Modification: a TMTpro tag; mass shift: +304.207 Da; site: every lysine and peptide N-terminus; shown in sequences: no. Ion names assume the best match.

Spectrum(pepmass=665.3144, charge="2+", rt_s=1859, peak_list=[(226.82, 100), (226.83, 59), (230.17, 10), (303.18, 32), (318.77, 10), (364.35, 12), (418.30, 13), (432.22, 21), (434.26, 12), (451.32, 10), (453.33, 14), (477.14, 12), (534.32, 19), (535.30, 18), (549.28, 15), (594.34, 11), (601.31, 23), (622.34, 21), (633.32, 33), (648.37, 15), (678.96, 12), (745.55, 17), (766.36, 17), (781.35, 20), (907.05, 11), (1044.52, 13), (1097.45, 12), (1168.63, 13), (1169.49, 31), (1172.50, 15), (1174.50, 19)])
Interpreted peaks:
* 303.18 = y2 +QR
* 432.22 = y3 +E
* 781.35 = y6 +YAD
* 434.26 = b1 +E
* 549.28 = b2 +D
Match: EDYADEQR (95%)
Theoretical neutral mass: 1328.6169 Da
Mass error: -2.0 ppm
Backbone bonds with an ion: 4 of 7
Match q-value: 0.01
Protein: Uncharacterized protein (Bd3304, Q6MI66)
Protein positions: 225-232
Measured neutral mass: 1328.614 Da
Stretches of unproven order: Y3-D5, Q7-R8

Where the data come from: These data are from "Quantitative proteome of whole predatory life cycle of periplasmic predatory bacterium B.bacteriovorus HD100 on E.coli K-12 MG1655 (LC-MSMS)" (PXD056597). Sample source (organism): Bdellovibrio bacteriovorus HD100. Sample conditions: strain: HD100 and K-12 MG1655; material: cell pellet; genotype: wild type; medium: Ca/HEPES buffer. The protease here was trypsin. MS/MS acquired on Orbitrap Fusion Lumos.